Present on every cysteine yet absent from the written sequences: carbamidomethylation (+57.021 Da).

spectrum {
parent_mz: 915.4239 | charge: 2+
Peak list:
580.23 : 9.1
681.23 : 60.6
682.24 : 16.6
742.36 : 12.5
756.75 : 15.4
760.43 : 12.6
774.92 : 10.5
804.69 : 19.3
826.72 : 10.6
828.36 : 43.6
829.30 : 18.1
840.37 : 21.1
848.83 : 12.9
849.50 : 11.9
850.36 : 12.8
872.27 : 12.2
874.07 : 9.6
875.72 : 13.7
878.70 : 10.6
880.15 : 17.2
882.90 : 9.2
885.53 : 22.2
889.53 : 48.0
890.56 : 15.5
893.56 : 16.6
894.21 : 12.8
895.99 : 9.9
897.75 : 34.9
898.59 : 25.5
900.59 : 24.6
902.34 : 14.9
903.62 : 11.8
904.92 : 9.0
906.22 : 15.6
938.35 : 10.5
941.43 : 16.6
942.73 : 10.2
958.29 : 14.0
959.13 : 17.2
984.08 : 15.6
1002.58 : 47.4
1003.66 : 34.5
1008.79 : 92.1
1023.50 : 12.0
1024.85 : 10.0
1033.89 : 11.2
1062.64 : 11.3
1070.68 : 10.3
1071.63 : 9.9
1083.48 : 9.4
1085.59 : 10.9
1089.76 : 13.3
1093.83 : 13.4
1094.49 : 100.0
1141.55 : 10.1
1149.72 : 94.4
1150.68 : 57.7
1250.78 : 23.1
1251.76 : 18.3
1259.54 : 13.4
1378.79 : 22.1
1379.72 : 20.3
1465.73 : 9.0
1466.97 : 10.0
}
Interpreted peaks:
  580.23 y5
  681.23 y6
  682.24 y6 13C
  742.36 b7-H2O
  760.43 b7
  828.36 y7
  829.30 y7 13C
  889.53 b8
  890.56 b8 13C
  941.43 y8
  1002.58 b9
  1003.66 b9 13C
  1141.55 y10
  1149.72 b10
  1150.68 b10 13C
  1250.78 b11
  1251.76 b11 13C
  1378.79 b12
  1379.72 b12 13C
  1465.73 b13
Proposed peptide: LFDANKAELFTQSCAD
Assignment confidence: confident, 99%
PTMs: only the fixed ones | Molecular formula: C79H120N20O28S | Intensity explained: 43% | Cleavages seen: 8 of 15 | Protein match: Spectrin beta chain, non-erythrocytic 1 (Sptbn1, Q62261) | Precursor neutral mass: 1828.833 Da | Order not shown by the fragments: L1-K6, C14-D16

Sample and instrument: Sample species: Mus musculus. Sample details: strain: 4T1; material: extracellular vesicles; treatment: paclitaxel; time: 72 h; medium: EV-depleted medium with 5% FBS. Run on LTQ Orbitrap Elite. Fragment m/z values are accurate only to about 0.5.